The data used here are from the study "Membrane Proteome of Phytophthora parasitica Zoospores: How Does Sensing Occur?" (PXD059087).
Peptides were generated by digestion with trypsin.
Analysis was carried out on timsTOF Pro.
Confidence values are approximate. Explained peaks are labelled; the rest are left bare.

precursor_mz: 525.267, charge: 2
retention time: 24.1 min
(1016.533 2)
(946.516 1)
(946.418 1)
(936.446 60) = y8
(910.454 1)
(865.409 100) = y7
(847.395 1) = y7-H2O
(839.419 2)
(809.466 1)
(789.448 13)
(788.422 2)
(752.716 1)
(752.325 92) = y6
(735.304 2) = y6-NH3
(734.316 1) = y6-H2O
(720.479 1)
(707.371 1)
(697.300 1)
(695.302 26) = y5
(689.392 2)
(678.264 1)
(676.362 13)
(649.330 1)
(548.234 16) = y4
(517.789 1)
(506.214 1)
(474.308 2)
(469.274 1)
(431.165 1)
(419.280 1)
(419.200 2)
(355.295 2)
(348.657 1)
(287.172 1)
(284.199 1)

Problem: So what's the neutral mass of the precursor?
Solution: 1048.519 Da = 2 × (m/z − 1.00728).

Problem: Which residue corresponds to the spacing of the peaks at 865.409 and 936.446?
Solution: A difference of 71.037 is observed; it matches alanine (A), residue mass 71.037.

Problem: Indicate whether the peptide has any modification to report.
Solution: No, none.

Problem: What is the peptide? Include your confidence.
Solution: IALGFEEDR
Reliability: 99%